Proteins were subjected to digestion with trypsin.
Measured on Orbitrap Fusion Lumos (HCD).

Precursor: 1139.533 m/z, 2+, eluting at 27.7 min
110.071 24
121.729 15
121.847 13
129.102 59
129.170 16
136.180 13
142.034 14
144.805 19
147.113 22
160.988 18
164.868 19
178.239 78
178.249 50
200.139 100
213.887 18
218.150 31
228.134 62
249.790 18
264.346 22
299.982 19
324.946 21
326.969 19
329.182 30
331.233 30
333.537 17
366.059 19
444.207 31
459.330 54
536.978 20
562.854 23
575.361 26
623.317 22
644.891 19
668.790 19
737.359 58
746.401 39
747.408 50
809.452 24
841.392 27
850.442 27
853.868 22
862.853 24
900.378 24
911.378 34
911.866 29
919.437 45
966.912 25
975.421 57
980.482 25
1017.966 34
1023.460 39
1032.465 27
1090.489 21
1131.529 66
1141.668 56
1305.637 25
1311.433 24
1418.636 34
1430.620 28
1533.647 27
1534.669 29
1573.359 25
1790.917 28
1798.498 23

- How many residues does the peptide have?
  Length: 21 residues.

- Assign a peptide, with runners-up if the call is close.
  NITDVGHLEHDADDGDDKIAK
Confidence: 99%

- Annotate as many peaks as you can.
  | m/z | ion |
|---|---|
| 110.071 | Imm-H |
| 129.102 | y1-H2O |
| 147.113 | y1 |
| 200.139 | a2 |
| 218.150 | y2 |
| 228.134 | b2 |
| 329.182 | b3 |
| 331.233 | y3 |
| 444.207 | b4 |
| 459.330 | y4 |
| 737.359 | b7 |
| 746.401 | y7 |
| 850.442 | b8 |